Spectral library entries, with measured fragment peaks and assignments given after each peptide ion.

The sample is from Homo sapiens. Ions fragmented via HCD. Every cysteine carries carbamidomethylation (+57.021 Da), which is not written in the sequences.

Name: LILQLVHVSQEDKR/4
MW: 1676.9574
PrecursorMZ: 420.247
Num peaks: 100
120.081 41
129.102 10
130.065 3
131.118 23
134.112 2
136.075 9
141.102 2
143.118 6
147.113 3
151.137 3
157.133 2
159.091 5
159.113 2
166.061 2
169.134 2
171.113 2
173.128 3
175.119 19 y1
181.138 2
183.113 2
185.165 12 internal-LV-CO
187.144 2
197.106 7
197.128 8
199.180 100 a2
201.123 5
207.113 13
208.096 3
209.140 8 internal-VH-CO
213.159 2 internal-LV
214.155 7 internal-LQ-CO
224.139 2
225.123 11
225.196 3
227.176 20 b2
228.135 3
233.165 2
235.107 3
237.134 17 internal-VH
242.150 35 internal-LQ
244.166 6
264.220 2
270.639 3
296.151 5
303.214 63 y2
310.212 2
324.145 12
333.505 5 y8³⁺
336.202 2 internal-VHV
337.216 2
341.218 3 internal-QLV
350.218 17 internal-LVH
355.233 6 internal-ILQ
370.229 10
381.693 2 y6²⁺
418.239 2 y3
431.224 2 y7²⁺
433.258 2
440.906 3
441.237 17
443.735 5
449.287 3 internal-LVHV
460.266 2
461.251 8
472.925 8
484.604 5 y12³⁺
485.274 2
492.322 8
499.754 49 y8²⁺
537.344 3
544.312 3
548.287 2
549.288 19 y9²⁺
560.323 2
568.267 6
588.310 2
605.410 3
605.829 35 y10²⁺
642.399 9
643.393 3
652.345 2
659.331 5
660.855 10 y11-H2O²⁺
661.350 36 y11-NH3²⁺
669.859 20 y11²⁺
675.347 6 y5
696.303 9
726.395 9 y12²⁺
728.388 6
734.921 2
745.351 2 y6-NH3
756.350 2
762.373 42 y6
773.372 13
774.388 2
861.440 25 y7
908.445 5
998.496 16 y8
1019.485 6
1097.566 3 y9
Match probability: 99%

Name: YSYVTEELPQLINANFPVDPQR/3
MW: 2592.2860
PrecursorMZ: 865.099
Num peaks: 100
181.137 2
186.085 9 internal-NA
197.126 2 internal-PV
198.121 2 internal-PQ-CO
199.178 2
201.121 8 internal-VT
211.141 2 internal-LP
223.105 6 a2
226.115 28 internal-PQ
228.132 3 internal-IN
231.094 7 internal-TE
233.161 2
235.141 3 internal-YV-CO
242.331 6
243.129 2 internal-EL
245.127 2 internal-FP
249.121 6 y4-H2O²⁺
251.099 5 b2
263.137 2 internal-YV
270.141 2
274.098 2
277.115 3
282.177 2
300.128 3 internal-NAN
312.151 6 internal-PVD
339.198 16 internal-LPQ
346.173 2
356.187 12 y6²⁺
360.136 8 internal-TEE
383.197 3 y3-NH3
396.150 20 b3-H2O
400.225 100 y3
414.161 8 b3
424.287 2
452.284 10 internal-LPQL
455.207 2
459.204 2 internal-VTEE
473.217 6 internal-TEEL
485.231 7 a4
513.230 6 b4
515.251 12 y4
544.237 2
566.324 6 internal-PQLIN
614.318 3 y5
637.359 8 internal-PQLINA
691.287 3
711.370 83 y6
725.308 2 b6-H2O
733.893 2
734.380 2
751.399 7
788.388 2
796.397 3 y14-NH3²⁺
804.362 3
804.919 9 y14²⁺
805.411 8
811.402 3
812.437 2
833.374 2
847.427 2
854.347 3 b7-H2O
856.400 2
858.437 22 y7
870.464 2
872.361 7 b7
881.451 3
896.492 21
898.461 12
940.414 2
955.454 3 y8-NH3
967.421 10 b8-H2O
968.442 3
972.478 26 y8
985.443 14 b8
1001.474 3
1009.526 2
1043.518 12 y9
1060.530 3
1061.514 2
1066.598 9
1105.547 8
1109.574 3
1140.542 11 y10-NH3
1141.531 3
1157.553 36 y10
1168.522 2
1180.665 3
1186.555 2
1210.557 8 b10
1229.676 2
1253.595 3
1267.699 2
1270.628 14 y11
1281.651 2
1305.622 2 b11-H2O
1323.637 8 b11
1383.722 6 y12
1591.767 2
1608.820 6 y14
1782.994 2
Match probability: 99%

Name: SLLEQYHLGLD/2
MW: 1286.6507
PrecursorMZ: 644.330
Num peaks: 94
110.072 8 imm H
128.108 3
134.045 3 y1
136.076 4 imm Y
143.118 3 internal-LG-CO
171.113 3 internal-LG
173.129 100 a2
178.135 1
197.129 1
199.181 3 internal-LL-CO
201.124 49 b2
215.140 12 internal-LE-CO
223.156 3 internal-HL-CO
227.177 1 internal-LL
240.098 2 internal-EQ-H2O
241.191 1
243.135 11 internal-LE
247.130 4 y2
251.151 8 internal-HL
258.109 2 internal-EQ
260.198 1
269.187 3
273.135 3 internal-YH-CO
284.103 2
284.198 2 internal-LGL
290.163 1
296.198 2 b3-H2O
301.131 10 internal-YH
304.151 1 y3
308.173 2 internal-HLG
314.209 8 b3
336.168 1
371.194 4 internal-LEQ
384.159 3
393.261 2
411.180 3
412.163 4
414.214 8 internal-YHL
417.236 3 y4
421.167 1
421.260 3 internal-HLGL
429.190 6 internal-QYH
442.212 1
443.253 2 b4
463.761 1
471.237 2 internal-YHLG
497.250 1
512.225 4
524.264 1
525.246 3
530.238 3
534.260 1 internal-LEQY
536.284 2 y5-H2O
540.223 6
542.277 3 internal-QYHL
554.296 23 y5
556.326 2
558.233 10 internal-EQYH
582.270 4
584.322 4
599.297 3
625.310 2
626.298 1
653.305 4
671.317 19
684.387 1
694.374 1
695.355 3
699.343 1 y6-H2O
710.329 5
712.383 4
717.359 13 y6
728.340 6
739.383 1
756.414 3
766.397 1
784.401 12
813.426 3
823.415 3
824.405 2
827.408 6 y7-H2O
828.394 9 y7-NH3
841.423 14
845.418 11 y7
871.437 2 b7
926.513 3
939.425 2
954.508 7
956.449 10 y8-H2O
974.461 21 y8
1041.540 4 b9
1069.521 1
1070.532 1
1087.547 20 y9
Match probability: 90%